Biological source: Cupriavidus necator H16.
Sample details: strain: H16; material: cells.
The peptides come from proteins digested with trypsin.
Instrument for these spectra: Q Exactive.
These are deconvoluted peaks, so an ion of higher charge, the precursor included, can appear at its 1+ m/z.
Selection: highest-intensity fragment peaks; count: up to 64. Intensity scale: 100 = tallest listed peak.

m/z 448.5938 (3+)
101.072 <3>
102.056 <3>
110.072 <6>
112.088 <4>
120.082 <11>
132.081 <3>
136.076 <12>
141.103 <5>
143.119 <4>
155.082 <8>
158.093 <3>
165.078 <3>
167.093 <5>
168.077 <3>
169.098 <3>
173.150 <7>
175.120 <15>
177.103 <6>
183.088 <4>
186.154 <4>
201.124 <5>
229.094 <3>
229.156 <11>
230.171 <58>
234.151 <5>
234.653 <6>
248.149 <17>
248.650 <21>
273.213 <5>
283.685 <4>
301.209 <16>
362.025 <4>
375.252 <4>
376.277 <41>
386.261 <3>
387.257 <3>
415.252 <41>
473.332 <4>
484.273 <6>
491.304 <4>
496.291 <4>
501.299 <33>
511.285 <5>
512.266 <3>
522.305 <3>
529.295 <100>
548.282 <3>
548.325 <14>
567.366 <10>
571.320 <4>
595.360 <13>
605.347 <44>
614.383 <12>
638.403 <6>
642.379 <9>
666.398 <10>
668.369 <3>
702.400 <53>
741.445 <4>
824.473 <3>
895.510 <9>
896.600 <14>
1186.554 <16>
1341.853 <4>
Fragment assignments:
  376.277 y(1)
  491.304 y(2)
  548.325 y(3)
  605.347 y(4)
  702.400 y(5)
  301.209 b(1)
  415.252 b(2)
  529.295 b(3)
  642.379 b(4)
  511.285 b(3)-H2O
  512.266 b(3)-NH3
  273.213 a(1)
  387.257 a(2)
  501.299 a(3)
  614.383 a(4)
  155.082 int(PG)
  229.094 int(NN)
  230.171 intact tag
Candidate sequences:
1. [+229.1629]-ANNLPGGDK[+229.1629], 99%
PTMs: a TMT 6/10/11-plex tag on the N-terminus and a TMT 6/10/11-plex tag on K9
Theoretical neutral mass: 1342.7611 Da
Matched intensity: 60%
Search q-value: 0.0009
Precursor neutral mass: 1342.760 Da
Order not fixed by the main ion series: none